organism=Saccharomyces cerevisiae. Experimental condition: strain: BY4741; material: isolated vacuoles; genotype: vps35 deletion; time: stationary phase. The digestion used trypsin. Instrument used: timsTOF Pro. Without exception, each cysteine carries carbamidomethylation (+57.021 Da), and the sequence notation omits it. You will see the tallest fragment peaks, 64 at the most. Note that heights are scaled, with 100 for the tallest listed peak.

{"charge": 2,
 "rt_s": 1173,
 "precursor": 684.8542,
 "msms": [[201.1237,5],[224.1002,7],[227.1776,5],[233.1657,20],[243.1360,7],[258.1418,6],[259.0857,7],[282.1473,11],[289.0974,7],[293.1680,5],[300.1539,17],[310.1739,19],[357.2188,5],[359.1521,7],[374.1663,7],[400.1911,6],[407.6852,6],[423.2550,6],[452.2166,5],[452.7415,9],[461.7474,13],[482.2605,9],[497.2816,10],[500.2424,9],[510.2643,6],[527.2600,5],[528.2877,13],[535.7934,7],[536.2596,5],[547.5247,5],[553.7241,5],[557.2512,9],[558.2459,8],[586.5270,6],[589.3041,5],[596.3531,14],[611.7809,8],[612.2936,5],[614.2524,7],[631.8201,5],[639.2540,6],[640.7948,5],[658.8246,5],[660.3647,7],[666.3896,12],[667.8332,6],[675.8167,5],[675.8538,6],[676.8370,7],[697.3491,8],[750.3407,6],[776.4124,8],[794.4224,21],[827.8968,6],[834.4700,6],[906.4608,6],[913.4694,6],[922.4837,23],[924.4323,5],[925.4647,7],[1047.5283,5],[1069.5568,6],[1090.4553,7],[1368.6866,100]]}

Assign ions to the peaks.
{"b(3)-H2O": 282.15, "b(3)": 300.15, "y(2)": 310.17, "y(3)": 423.26, "y(7)-H2O(2+)": 452.74, "y(7)(2+)": 461.75, "b(5)-NH3": 558.25, "prec-H2O(2+)": 675.85, "y(6)-H2O": 776.41, "y(6)": 794.42, "y(7)": 922.48, "y(8)": 1069.56}

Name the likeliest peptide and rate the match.
* EGIFQEELIYK, 99%

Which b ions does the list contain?
b3.

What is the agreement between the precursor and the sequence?
Expected m/z 684.8559; deviation -2.5 ppm.

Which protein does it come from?
5-oxoprolinase (OXP1, P28273), residues 901 to 911.

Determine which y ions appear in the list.
y2, y3, y6, y7 and y8.